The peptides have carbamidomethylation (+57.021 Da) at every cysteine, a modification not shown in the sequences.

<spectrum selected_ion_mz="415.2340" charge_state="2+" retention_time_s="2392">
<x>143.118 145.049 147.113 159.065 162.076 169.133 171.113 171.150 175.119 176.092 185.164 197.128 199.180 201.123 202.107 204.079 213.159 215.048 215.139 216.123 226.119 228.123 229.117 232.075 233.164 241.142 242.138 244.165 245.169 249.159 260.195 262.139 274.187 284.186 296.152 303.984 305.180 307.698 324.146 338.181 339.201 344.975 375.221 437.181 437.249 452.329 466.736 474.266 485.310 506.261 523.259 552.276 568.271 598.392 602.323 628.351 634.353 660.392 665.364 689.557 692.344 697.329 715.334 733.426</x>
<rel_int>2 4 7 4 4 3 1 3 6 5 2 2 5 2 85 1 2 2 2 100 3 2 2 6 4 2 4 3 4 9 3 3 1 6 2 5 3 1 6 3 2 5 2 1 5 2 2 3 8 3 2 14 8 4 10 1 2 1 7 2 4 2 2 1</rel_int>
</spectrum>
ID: ACLPQIK
Confidence in the match: highly likely
Monoisotopic mass: 828.4528 Da
Bonds covered: 4 of 6
Source protein: Copine-3 (CPNE3, A5PJY9)
Organism: Bos taurus
Precursor neutral mass: 828.453 Da
Residues the ladder does not order: A1-C2, P4-Q5
Assigned peaks:
- y4, 485.310
- y1, 147.113
- b2, 232.075
- y5, 598.392
- y2, 260.195
- a2, 204.079

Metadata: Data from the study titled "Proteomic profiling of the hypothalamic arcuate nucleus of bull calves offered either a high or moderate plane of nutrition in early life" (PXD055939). Sample: Bos taurus. Proteolysis was carried out with trypsin. Peptides were fragmented with HCD and the spectra were recorded on Q Exactive HF.